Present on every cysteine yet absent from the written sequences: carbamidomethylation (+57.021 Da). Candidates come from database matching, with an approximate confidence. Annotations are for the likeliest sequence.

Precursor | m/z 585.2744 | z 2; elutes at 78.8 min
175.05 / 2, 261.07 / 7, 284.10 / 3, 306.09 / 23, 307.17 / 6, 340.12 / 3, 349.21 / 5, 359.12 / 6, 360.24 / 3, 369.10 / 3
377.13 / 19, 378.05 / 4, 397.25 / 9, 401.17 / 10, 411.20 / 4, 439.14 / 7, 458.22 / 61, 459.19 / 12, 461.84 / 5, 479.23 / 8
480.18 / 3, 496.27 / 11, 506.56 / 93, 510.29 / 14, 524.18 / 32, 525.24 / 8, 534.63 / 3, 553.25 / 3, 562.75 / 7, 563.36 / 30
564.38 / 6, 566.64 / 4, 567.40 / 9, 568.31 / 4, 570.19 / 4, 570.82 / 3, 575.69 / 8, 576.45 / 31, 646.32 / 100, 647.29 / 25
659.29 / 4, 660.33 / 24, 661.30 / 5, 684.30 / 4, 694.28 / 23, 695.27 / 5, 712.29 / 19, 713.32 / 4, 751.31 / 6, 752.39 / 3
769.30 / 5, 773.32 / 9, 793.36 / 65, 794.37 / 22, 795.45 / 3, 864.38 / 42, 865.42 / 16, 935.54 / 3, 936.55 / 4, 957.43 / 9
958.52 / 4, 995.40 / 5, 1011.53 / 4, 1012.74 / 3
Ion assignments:
m/z 646.32: y_6+
m/z 506.56: y_9++
m/z 793.36: y_7+
m/z 458.22: y_4+
m/z 864.38: y_8+
m/z 524.18: b_5+
m/z 576.45: precursor-H2O++
m/z 563.36: b_6-H2O+
m/z 647.29: y_6+ 13C
m/z 694.28: b_7-H2O+
m/z 306.09: b_3+
m/z 794.37: y_7+ 13C
m/z 377.13: b_4+
m/z 712.29: b_7+
m/z 865.42: y_8+ 13C
m/z 459.19: y_4+ 13C
m/z 496.27: a_5+
m/z 401.17: y_3+
m/z 397.25: y_7++
m/z 525.24: b_5+ 13C
m/z 564.38: b_6-H2O+ 13C
m/z 359.12: b_4-H2O+
m/z 751.31: b_8-H2O+
m/z 695.27: b_7-H2O+ 13C
m/z 349.21: a_4+
m/z 769.30: b_8+
m/z 995.40: b_10+
m/z 1011.53: y_9+
m/z 684.30: a_7+
m/z 378.05: b_4+ 13C
m/z 713.32: b_7+ 13C
m/z 553.25: a_6+
m/z 752.39: b_8-H2O+ 13C
m/z 175.05: y_1+
Possible identities: {"TGFAFGMGPER": 0.99}
Theoretical neutral mass: 1168.5335 Da
Matched intensity: 80%
Cleavages seen: 7 of 10
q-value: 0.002
Protein match: Phenylalanine--tRNA ligase alpha subunit (pheS, A0A7V9Z4A9)
Protein positions: 306-316
Species: Thermaerobacillus caldiproteolyticus
Residues whose order the peaks leave open: T1-G2, G6-M7, P9-E10

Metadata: This one is from Thermaerobacillus caldiproteolyticus. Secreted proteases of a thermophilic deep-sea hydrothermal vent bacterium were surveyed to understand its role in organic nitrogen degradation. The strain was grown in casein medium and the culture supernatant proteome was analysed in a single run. Sample details: strain: 1A02591; material: culture supernatant (secretome); medium: casein medium (0.3% casein, 0.2% yeast extract, artificial seawater, pH 7.5); time: 12 h growth at 55°C; extract: TCA/acetone precipitated proteins, trypsin digest; genome: JAEILW000000000. Cleaved with trypsin. Fragmentation was carried out by CID, with LTQ Orbitrap Elite as the instrument. Fragment tolerance: 0.5 m/z.